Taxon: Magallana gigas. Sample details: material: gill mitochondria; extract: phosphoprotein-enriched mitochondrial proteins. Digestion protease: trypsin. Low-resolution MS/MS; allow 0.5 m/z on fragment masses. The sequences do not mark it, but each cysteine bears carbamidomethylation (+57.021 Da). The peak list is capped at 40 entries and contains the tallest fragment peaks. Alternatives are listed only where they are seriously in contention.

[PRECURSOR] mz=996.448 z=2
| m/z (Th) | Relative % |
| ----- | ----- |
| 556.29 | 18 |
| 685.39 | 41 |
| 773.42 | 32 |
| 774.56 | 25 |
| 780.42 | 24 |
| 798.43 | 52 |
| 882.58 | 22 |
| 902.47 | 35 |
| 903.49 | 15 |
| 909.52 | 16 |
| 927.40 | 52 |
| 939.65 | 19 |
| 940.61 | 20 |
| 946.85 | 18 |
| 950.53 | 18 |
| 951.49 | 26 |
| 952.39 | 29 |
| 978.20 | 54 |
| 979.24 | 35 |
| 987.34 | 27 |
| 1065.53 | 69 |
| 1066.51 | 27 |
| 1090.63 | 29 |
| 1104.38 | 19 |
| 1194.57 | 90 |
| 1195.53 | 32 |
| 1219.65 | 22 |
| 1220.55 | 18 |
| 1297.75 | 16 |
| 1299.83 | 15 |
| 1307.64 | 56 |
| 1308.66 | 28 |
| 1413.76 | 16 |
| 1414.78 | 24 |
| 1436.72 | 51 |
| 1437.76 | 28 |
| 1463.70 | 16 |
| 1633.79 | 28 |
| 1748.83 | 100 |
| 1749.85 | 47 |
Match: SPEELEIEYEDEGLDPK
Match confidence: firm, 99%
Modified residues: none; Calculated monoisotopic mass: 1990.8895 Da; Intensity explained: 73%; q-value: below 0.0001; Neutral mass: 1990.881 Da; Order not shown by the fragments: S1-L5, D11-E12, G13-L14, P16-K17
Annotated peaks: {"773.42": "y7", "902.47": "y8 +E", "1065.53": "y9 +Y", "1194.57": "y10 +E", "1307.64": "y11 +I", "1436.72": "y12 +E", "556.29": "b5", "685.39": "b6 +E", "798.43": "b7 +I", "927.40": "b8 +E", "1090.63": "b9 +Y", "1219.65": "b10 +E", "1463.70": "b12 +DE", "1633.79": "b14 +GL", "1748.83": "b15 +D", "780.42": "b7-H2O", "909.52": "b8-H2O", "987.34": "prec-H2O^2", "903.49": "y8+i", "1066.51": "y9+i", "1195.53": "y10+i", "1220.55": "b10+i", "1308.66": "y11+i", "1437.76": "y12+i", "1749.85": "b15+i"}